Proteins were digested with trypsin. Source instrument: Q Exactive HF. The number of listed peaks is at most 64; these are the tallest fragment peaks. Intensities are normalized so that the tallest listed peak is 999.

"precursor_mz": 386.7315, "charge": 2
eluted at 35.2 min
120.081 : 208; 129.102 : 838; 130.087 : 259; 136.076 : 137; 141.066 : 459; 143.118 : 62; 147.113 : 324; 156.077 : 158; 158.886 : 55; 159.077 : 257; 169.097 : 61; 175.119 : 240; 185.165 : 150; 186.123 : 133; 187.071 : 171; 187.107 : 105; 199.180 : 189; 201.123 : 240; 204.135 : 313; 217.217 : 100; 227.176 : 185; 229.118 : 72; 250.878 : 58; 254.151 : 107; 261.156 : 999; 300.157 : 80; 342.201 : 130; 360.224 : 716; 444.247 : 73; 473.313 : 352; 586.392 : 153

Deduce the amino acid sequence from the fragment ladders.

The precursor's neutral mass is 771.448 Da, given m/z 386.7315 and charge 2+.

Reading from the C-terminal end, the y series starts at water plus a proton (19.018):
y1 147.113: +128.095 = K
y2 204.135: +57.022 = G
y3 261.156: +57.021 = G
y4 360.224: +99.068 = V
y5 473.313: +113.089 = L/I
y6 586.392: +113.079 = L/I
Delta (MH+ - last y): 186.06 = a gap (could be W, or A + D, or E + G, in either order)

The b ions, taken from the N-terminus, build up from a proton (1.007):
b(n) 187.071: +186.064 = a gap (could be W, or A + D, or E + G, in either order)
b(n) 300.157: +113.086 = L/I

Putting the steps together: {186.064}LLVGGK. This is not a full sequence. L is written for L/I.

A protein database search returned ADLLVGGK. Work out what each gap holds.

AD accounts for the 186.064 gap (calc. 186.064).
Total: 771.449 Da calculated, 771.448 Da from the precursor.

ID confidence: very high, 99%
Peak labels: 129.10 is y_1-H2O | 130.09 is y_1-NH3 | 147.11 is y_1 | 159.08 is a_2 | 186.12 is y_2-H2O | 187.07 is b_2 | 187.11 is y_2-NH3 | 199.18 is internal-LL-CO | 201.12 is internal-DL-CO | 204.14 is y_2 | 227.18 is internal-LL | 229.12 is internal-DL | 261.16 is y_3 | 300.16 is b_3 | 342.20 is internal-DLL | 360.22 is y_4 | 473.31 is y_5 | 586.39 is y_6